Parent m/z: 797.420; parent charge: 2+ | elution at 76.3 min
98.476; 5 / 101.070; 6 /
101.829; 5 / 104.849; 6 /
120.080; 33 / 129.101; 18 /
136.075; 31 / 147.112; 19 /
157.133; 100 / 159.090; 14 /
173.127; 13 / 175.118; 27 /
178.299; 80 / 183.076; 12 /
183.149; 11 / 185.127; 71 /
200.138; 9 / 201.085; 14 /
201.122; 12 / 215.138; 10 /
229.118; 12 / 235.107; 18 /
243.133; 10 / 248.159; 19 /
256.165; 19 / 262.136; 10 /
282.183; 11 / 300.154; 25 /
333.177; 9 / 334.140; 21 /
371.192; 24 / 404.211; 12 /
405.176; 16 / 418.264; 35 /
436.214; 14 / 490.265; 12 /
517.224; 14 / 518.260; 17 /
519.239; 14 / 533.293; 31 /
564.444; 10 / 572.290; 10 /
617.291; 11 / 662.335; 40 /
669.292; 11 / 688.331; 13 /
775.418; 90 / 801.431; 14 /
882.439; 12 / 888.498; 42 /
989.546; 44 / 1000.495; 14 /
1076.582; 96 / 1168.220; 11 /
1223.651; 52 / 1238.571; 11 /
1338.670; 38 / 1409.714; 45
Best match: ALADFSTILEDGITK (prob. 0.99)
Formula: C71H116N16O25
Matched intensity: 67%
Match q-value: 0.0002
Protein: Abortive phage infection protein C-terminal domain-containing protein (MMP0481, Q6LZZ2)
Position in protein: 108-122
Taxon: Methanococcus maripaludis
Neutral mass: 1592.825 Da
Order not fixed by the main ion series: A1-L2, G12-I13
Matched peaks: 120.080 = imm(F) | 129.101 = y1-H2O | 147.112 = y1 | 157.133 = a2 | 185.127 = b2 | 215.138 = int(TI) | 235.107 = int(FS) | 243.133 = int(LE) | 248.159 = y2 | 256.165 = b3 | 300.154 = int(LAD) | 334.140 = int(ADF) | 371.192 = b4 | 418.264 = y4 | 490.265 = a5 | 518.260 = b5 | 533.293 = y5 | 662.335 = y6 | 688.331 = b7-H2O | 775.418 = y7 | 888.498 = y8 | 989.546 = y9 | 1076.582 = y10 | 1223.651 = y11 | 1338.670 = y12 | 1409.714 = y13

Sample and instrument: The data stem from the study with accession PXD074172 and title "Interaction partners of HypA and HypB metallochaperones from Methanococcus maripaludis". Sample source (organism): Methanococcus maripaludis. Experimental condition: material: Strep-Tactin affinity-purified protein complexes. Enzyme used for proteolysis: trypsin. The data come from Orbitrap Fusion Lumos.